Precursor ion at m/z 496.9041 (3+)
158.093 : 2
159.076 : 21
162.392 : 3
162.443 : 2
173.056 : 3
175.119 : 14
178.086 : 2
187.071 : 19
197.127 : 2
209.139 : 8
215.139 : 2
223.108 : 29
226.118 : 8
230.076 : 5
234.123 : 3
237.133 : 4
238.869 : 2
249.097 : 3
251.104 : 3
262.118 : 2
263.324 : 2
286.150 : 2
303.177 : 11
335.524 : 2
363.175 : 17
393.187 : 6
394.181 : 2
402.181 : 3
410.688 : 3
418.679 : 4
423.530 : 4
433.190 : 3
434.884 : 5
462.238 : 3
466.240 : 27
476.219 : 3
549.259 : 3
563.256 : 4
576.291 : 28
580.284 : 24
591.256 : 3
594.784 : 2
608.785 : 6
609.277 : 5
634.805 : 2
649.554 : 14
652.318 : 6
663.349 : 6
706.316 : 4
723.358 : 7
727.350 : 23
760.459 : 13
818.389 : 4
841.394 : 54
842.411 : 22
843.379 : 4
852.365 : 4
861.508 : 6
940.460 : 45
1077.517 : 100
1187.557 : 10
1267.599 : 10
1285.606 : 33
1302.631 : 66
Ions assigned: 1077.517 [y8], 1302.631 [y10], 841.394 [y6], 940.460 [y7], 1285.606 [y10-17], 576.291 [int(PQHVN)], 466.240 [y3], 580.284 [y4], 727.350 [y5], 159.076 [a2], 187.071 [b2], 363.175 [int(PQH)], 175.119 [y1], 303.177 [y2], 209.139 [int(HV-28)], 226.118 [int(PQ)], 723.358 [int(PQHVNF)], 434.884 [y10^3], 237.133 [int(HV)], 563.256 [y4-17], 234.123 [int(NF-28)], 286.150 [y2-17], 262.118 [int(NF)], 594.784 [y9-17^2], 158.093 [y1-17]
What it could be:
* ADPQHVNFNYQR [0.99]
Explained intensity: 71%
Bond coverage: 9 of 11
Protein match: DENN domain-containing protein 1A-like isoform X1 (LOC113038902, A0A6P6J1Q0)
Position in protein: 667-678
Residues the ladder does not order: A1-D2, P3-Q4

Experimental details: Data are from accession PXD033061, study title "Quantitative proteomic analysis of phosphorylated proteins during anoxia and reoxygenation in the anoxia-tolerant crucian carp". Species sampled: Carassius carassius. Conditions of this sample: material: brain; extract: phosphopeptides (TiO2 enrichment). Protease used: trypsin. Tandem mass spectra were obtained on Q Exactive.